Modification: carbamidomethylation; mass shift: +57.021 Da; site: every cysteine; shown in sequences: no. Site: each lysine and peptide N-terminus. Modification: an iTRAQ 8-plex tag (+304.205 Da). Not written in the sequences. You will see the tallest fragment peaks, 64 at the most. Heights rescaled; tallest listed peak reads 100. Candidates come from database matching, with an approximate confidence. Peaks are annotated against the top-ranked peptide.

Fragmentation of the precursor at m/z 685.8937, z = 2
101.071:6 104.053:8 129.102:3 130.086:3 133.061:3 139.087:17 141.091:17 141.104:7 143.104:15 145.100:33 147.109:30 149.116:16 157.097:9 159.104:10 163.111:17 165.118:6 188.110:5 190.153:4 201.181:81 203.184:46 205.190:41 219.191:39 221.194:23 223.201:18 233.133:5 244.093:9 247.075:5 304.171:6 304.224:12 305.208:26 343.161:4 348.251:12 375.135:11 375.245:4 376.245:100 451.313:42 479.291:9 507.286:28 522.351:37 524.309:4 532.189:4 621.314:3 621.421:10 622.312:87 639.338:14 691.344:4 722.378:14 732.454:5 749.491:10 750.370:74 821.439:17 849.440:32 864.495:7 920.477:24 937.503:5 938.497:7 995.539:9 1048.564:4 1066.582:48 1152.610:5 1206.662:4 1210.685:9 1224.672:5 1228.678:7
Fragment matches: y1 +K at 451.313, y2 +A at 522.351, y3 +V at 621.421, y4^2 +Q at 375.245, y5 +D at 864.495, y6 +M at 995.539, b1 +A at 376.245, b2 +M at 507.286, b3 +D at 622.312, b4 +Q at 750.370, b5 +V at 849.440, b6 +A at 920.477, y4-NH3 at 732.454, a1 at 348.251, a2 at 479.291, a4 at 722.378, a5 at 821.439, int(DQ) at 244.093, int(DQV) at 343.161, immonium Q at 101.071, immonium M at 104.053, tag ion at 305.208
Best hit: AMDQVAK [0.99]
Chemical formula: C45[13C]14H103N15[15N]2O17S | Mass error: -8.8 ppm | Share of listed intensity explained: 48% | Cleavages seen: 6 of 6 | Neutral mass: 1369.773 Da | Order not fixed by the main ion series: none

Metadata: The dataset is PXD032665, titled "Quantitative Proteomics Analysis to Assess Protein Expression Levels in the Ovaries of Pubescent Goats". organism=Capra hircus. The sample: strain: Anhui white goat; material: ovary; itraq mix: prepubertal and pubertal ovaries. Peptides were generated by digestion with trypsin. The instrument used was Q Exactive HF.